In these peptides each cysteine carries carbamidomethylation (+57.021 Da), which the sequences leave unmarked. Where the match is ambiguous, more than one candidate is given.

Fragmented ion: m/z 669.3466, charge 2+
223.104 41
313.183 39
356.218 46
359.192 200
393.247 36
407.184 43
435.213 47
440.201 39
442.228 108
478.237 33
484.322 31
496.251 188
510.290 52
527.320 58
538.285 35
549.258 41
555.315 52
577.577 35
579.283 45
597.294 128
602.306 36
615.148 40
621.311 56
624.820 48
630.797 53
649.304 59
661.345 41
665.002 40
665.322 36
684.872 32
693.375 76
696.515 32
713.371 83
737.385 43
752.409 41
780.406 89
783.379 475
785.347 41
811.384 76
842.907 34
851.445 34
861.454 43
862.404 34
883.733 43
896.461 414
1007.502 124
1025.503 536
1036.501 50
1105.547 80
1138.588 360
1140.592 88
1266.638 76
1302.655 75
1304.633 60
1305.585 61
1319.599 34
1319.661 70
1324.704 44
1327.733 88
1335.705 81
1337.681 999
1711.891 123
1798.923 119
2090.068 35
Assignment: AQIELWTHPDK, probability 99%
PTMs: none; Formula: C61H92N16O18; Theoretical neutral mass: 1336.6776 Da; Precursor mass error: +0.8 ppm; Share of listed intensity explained: 62%; Bond coverage: 8 of 10; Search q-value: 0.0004; Neutral mass: 1336.679 Da; Order taken from the database: P9-K11
Assignments: 313.183 b3, 356.218 internal-IEL, 359.192 y3, 442.228 b4, 478.237 y4-H2O, 496.251 y4, 527.320 a5, 538.285 b5-NH3, 555.315 b5, 579.283 y5-H2O, 597.294 y5, 624.820 y10-H2O²⁺, 783.379 y6, 896.461 y7, 1007.502 y8-H2O, 1025.503 y8, 1138.588 y9, 1266.638 y10, 1337.681 parent

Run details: The sample originates from Mus musculus. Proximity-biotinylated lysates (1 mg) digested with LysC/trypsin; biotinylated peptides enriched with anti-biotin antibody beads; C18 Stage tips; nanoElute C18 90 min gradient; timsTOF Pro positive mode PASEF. Conditions of this sample: treatment: proximity-dependent biotinylation of Lima1 interactors; extract: anti-biotin antibody enrichment of biotinylated peptides. The proteins underwent trypsin digestion. Spectra from timsTOF Pro. Fragment m/z values are singly charged equivalents where a charge could be assigned, and as recorded otherwise.